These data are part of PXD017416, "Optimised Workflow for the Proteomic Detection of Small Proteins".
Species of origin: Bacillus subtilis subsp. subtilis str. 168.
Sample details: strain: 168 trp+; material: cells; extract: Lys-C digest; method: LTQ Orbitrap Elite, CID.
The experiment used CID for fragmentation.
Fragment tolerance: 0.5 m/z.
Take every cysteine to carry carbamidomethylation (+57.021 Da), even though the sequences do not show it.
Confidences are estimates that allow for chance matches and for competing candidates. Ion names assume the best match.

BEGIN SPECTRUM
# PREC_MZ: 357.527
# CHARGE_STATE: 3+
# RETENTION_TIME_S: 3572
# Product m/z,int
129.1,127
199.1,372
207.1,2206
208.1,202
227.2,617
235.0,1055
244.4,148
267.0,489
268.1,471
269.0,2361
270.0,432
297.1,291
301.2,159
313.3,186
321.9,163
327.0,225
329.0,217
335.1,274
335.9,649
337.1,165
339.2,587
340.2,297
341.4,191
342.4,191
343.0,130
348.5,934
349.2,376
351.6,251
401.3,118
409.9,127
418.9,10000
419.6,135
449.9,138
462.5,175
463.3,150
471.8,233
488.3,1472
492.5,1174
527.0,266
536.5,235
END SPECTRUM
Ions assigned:
ion	m/z
y4	536.5
y4^2+	269.0
y6^2+	418.9
y7^2+	492.5
b2	235.0
a2	207.1
Rank 1: SFYHYLLK
Estimated confidence: 99%
Chemical formula: C54H75N11O12 | Calculated mass: 1069.5597 Da | Backbone bonds with an ion: 3 of 7 | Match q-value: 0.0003 | Protein match: UPF0346 protein YozE (yozE, O31864) | Protein positions: 3-10 | Taxon: Bacillus subtilis | Residues whose order the peaks leave open: Y3-H4, Y5-K8